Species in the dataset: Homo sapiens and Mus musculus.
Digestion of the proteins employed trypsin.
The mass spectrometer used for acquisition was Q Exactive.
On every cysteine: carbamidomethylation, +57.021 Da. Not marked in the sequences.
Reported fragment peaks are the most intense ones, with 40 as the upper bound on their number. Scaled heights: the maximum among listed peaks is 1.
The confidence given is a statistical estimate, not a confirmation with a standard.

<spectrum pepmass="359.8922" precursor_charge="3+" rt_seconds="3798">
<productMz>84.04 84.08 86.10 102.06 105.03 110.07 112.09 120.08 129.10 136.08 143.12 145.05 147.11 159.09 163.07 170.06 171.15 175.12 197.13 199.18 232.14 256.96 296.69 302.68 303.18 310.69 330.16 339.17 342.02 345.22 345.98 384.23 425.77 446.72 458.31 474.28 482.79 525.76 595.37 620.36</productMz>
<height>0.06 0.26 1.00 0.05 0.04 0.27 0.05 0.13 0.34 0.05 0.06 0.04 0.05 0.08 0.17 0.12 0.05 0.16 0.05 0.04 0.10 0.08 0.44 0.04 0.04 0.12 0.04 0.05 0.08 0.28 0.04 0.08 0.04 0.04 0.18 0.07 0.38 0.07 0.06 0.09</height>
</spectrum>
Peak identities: 86.10 immonium L/I, 110.07 immonium H, 112.09 immonium R-NH3, 175.12 y1, 232.14 y2, 310.69 b5(2+), 345.22 y3, 384.23 b3, 458.31 y4, 474.28 y8-NH3(2+), 482.79 y8(2+), 595.37 y5, 620.36 b5
Proposed sequence: LNRVHLLGR (confident)
Molecular formula: C47H84N18O11
Calculated mass: 1076.6567 Da
Share of listed intensity explained: 53%
Cleavages seen: 7 of 8
Measured neutral mass: 1076.655 Da
Peptide ends: one end was not made by the enzyme
Residues the ladder does not order: N2-R3